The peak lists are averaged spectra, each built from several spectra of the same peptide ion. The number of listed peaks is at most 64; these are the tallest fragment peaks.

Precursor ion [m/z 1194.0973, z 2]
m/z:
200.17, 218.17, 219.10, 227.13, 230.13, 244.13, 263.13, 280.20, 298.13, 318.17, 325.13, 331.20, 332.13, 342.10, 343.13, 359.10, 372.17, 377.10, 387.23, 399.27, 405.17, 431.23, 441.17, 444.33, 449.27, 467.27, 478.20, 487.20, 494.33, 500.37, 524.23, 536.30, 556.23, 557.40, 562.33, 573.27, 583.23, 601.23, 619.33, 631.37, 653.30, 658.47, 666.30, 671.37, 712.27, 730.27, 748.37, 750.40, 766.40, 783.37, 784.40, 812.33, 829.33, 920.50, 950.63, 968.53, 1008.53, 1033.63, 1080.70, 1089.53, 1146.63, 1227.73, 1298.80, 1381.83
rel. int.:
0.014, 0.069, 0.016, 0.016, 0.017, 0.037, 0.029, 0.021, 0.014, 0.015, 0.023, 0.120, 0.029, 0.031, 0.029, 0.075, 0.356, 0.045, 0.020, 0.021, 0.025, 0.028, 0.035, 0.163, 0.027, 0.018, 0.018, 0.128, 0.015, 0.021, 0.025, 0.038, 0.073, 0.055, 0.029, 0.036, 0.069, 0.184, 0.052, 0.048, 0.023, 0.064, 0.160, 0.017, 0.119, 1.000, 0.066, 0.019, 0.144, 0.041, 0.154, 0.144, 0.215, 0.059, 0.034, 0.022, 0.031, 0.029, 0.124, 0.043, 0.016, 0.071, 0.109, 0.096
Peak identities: y2 +AK = 218.17, y3 +L = 331.20, y4 +I = 444.33, y5 +I = 557.40, y6 +T = 658.47, y10 = 1080.70, y11 +F = 1227.73, y12 +A = 1298.80, y18²⁺ = 1008.53, b3 +Q[-17.0265]LM[+15.9949] = 372.17, b4 +D = 487.20, b5 +N = 601.23, b6 +E = 730.27, b7 +V = 829.33, b9 +LM[+15.9949] = 1089.53, y2-H2O = 200.17, b5-H2O = 583.23, b6-H2O = 712.27, b7-NH3 = 812.33, a5 = 573.27
Proposed sequence: Q[-17.0265]LM[+15.9949]DNEVLM[+15.9949]AFTSYATIILAK
Chance of being right: 0.99
Modifications: cyclisation to pyroglutamate on Q1, oxidation on M3 and oxidation on M9 | Monoisotopic mass: 2386.1800 Da | Bonds covered: 13 of 20 | Source protein: Microsomal glutathione S-transferase 1 (Mgst1, P08011) | Location: 6-26 | Organism: Rattus norvegicus | Order not shown by the fragments: Q1-M3, L8-M9, T12-A15, A20-K21

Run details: The sample under study is from Rattus norvegicus. Fragmentation used: CID. Low-resolution MS/MS; allow 0.5 m/z on fragment masses.